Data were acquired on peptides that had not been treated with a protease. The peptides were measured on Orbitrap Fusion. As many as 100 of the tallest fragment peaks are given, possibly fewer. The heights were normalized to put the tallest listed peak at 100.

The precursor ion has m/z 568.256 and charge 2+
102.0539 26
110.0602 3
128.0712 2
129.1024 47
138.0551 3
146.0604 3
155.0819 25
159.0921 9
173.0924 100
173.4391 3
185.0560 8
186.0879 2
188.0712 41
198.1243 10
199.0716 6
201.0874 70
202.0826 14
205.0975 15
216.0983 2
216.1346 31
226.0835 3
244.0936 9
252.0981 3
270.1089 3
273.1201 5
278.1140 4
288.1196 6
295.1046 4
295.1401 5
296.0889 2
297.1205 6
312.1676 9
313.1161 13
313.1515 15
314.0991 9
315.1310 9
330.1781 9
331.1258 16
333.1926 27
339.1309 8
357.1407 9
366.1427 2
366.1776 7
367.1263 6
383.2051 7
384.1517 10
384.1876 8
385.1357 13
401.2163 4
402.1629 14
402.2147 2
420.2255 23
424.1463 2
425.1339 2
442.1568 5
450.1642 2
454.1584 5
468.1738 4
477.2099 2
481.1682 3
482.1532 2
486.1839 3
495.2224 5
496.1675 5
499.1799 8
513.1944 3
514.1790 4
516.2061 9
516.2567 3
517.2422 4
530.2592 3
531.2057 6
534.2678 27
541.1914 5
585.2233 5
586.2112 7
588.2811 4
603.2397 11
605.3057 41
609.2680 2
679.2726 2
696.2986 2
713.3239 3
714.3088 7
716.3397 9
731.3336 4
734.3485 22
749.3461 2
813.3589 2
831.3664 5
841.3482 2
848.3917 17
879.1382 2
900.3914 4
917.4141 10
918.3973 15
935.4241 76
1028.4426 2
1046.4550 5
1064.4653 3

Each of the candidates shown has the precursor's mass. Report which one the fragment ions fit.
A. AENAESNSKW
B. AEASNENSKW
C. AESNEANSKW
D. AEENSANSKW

(C)

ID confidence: 0.99
Annotated peaks: y1 (205.0975), y2 (333.1926), y3 (420.2255), y4 (534.2678), y5 (605.3057), y6 (734.3485), y7 (848.3917), y8 (935.4241), y9 (1064.4653), b2 (201.0874), b3 (288.1196), b4 (402.1629), b5 (531.2057), y3-18 (402.2147), y4-18 (516.2567), y4-17 (517.2422), y5-17 (588.2811), y6-18 (716.3397), y7-17 (831.3664), y8-18 (917.4141), y8-17 (918.3973), y9-18 (1046.4550), b3-18 (270.1089), b4-18 (384.1517), b4-17 (385.1357), b5-18 (513.1944), b5-17 (514.1790), a2 (173.0924), int(AN) (186.0879), int(SK-18) (198.1243), int(SN) (202.0826), int(NE-28) (216.0983), int(SK) (216.1346), int(NE-18) (226.0835), int(NE) (244.0936), int(ANS) (273.1201), int(NEA-18) (297.1205), int(NSK-18) (312.1676), int(ESN-18) (313.1161), int(NEA) (315.1310), int(NSK) (330.1781), int(ESN) (331.1258), int(ANSK) (401.2163), imm E (102.0539), imm W (159.0921)